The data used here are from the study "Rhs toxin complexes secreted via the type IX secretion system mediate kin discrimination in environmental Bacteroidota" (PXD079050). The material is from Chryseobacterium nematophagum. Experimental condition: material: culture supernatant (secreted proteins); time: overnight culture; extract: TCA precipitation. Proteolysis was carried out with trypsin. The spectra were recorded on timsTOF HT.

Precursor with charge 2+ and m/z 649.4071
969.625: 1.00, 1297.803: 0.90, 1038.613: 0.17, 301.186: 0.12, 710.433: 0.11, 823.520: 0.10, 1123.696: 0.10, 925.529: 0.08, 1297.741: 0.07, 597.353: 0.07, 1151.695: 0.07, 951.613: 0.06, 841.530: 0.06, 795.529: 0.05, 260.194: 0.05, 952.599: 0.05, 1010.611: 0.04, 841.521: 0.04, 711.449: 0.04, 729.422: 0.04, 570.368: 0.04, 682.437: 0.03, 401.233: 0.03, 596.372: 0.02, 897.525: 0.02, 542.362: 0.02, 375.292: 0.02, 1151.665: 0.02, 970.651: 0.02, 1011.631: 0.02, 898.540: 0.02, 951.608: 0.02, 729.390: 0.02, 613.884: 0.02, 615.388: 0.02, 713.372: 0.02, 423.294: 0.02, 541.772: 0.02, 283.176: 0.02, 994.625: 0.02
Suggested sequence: ASGIPFRPVLIK
How sure: 99%
Formula: C62H104N16O14 | Precursor mass error: +6.0 ppm | Cleavages seen: 6 of 11 | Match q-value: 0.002 | Source protein: Amidophosphoribosyltransferase (purF, A0A3M7LF32) | Residues: 342-353 | Order not shown by the fragments: G3-I4, P5-V9
Identified fragments:
260.194: y2 +IK
969.625: y8
570.368: y10²⁺ +GI
613.884: y11²⁺ +S
925.529: b9
1038.613: b10 +L
1151.695: b11 +I
952.599: y8-NH3
897.525: a9
1010.611: a10
1123.696: a11
1297.803: precursor
423.294: int(PVLI)
597.353: int(PFRPV)
710.433: int(PFRPVL)